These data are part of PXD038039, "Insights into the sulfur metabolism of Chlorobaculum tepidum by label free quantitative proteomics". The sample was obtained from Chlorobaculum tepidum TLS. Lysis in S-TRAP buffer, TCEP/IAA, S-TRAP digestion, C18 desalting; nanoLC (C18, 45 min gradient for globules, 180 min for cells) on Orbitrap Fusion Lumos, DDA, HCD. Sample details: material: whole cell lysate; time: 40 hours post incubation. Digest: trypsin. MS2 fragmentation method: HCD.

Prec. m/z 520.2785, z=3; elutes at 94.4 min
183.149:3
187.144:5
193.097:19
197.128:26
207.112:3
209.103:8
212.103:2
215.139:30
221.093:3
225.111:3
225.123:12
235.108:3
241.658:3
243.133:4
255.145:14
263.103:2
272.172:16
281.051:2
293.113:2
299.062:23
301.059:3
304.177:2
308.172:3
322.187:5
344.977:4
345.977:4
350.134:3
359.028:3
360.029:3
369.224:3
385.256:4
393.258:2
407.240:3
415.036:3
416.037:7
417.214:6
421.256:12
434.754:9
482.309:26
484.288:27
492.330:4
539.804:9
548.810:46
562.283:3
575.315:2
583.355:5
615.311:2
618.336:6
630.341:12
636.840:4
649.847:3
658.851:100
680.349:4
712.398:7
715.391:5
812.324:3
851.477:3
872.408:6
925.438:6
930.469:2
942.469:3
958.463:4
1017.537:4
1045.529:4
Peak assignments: y2 +PR at 272.172; y3 +I at 385.256; y4 +P at 482.309; y4++ at 241.658; y5 +T at 583.355; y6 +E at 712.398; y7++ +R at 434.754; y8++ +V at 484.288; y9++ +E at 548.810; y10++ +Y at 630.341; y11++ +G at 658.851; y12++ +L at 715.391; b2 +EL at 243.133; y2-NH3 at 255.145; y7-NH3 at 851.477; y9-H2O++ at 539.804; y11-H2O++ at 649.847; b2-H2O at 225.123; b8-H2O at 958.463; a2 at 215.139; internal GY-CO at 193.097; internal GY at 221.093; internal YE at 293.113; internal GYE at 350.134
Possible identities:
- ELGYEVRETPIPR | 99%
Modifications: none | Mass error: -0.9 ppm | Intensity explained: 65% | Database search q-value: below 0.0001 | From protein: Branched-chain-amino-acid aminotransferase (ilvE, Q8KC21) | Location: 229-241 | Species: Chlorobaculum tepidum | Measured neutral mass: 1557.814 Da | Order not shown by the fragments: P12-R13